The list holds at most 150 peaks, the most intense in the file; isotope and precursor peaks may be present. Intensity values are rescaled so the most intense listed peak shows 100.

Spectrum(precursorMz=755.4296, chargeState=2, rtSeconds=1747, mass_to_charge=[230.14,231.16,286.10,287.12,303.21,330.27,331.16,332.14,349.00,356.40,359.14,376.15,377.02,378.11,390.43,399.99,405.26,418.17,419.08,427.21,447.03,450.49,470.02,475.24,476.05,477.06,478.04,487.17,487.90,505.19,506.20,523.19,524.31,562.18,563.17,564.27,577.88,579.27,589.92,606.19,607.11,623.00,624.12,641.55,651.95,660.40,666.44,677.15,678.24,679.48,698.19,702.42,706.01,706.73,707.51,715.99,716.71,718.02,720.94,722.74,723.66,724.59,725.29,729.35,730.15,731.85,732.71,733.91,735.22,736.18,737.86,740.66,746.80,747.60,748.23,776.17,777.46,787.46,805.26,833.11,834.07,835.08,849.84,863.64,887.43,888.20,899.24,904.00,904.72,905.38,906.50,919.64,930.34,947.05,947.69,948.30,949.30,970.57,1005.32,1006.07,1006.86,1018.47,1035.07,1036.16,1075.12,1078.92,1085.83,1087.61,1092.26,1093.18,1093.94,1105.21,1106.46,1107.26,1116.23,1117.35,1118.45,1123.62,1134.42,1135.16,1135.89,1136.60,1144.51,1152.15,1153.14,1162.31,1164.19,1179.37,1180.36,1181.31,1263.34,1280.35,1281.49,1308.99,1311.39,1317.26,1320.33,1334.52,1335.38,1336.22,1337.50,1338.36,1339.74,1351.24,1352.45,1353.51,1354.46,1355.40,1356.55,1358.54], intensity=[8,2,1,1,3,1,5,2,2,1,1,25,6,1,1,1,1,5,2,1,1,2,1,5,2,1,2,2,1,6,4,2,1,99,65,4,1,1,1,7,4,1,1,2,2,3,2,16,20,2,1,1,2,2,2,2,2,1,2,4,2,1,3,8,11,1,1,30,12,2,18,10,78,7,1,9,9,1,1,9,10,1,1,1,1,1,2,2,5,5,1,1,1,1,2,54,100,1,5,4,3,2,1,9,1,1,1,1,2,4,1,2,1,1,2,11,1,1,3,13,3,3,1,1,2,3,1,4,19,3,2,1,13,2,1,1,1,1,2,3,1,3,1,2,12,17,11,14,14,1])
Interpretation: (tmt)-TSSTQVDSVK(tmt), confident
Modifications: a TMT 6/10/11-plex tag on the N-terminus and a TMT 6/10/11-plex tag on K10
Chemical formula: C58[13C]8H114N14[15N]2O23
Calculated monoisotopic mass: 1508.8452 Da
Precursor mass error: -0.4 ppm
Share of listed intensity explained: 32%
Backbone bonds with an ion: 9 of 9
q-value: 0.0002
Taxon: Mus musculus
Observed mass: 1508.845 Da
Residues whose order the peaks leave open: none
Annotation: 303.21 is a1; 331.16 is b1; 376.15 is y1; 377.02 is y1 isotope; 418.17 is b2; 419.08 is b2 isotope; 475.24 is y2; 476.05 is y2 isotope; 505.19 is b3; 562.18 is y3; 606.19 is b4; 677.15 is y4; 733.91 is b5; 776.17 is y5; 833.11 is b6; 948.30 is b7; 1005.32 is y7; 1117.35 is b9-NH3; 1118.45 is b9-NH3 isotope; 1134.42 is b9; 1179.37 is y9

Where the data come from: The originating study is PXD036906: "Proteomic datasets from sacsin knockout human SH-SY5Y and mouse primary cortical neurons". The sample was prepared from Mus musculus. The proteins underwent trypsin digestion. MS2 fragmentation method: CID. Low-resolution MS/MS; allow 0.5 m/z on fragment masses.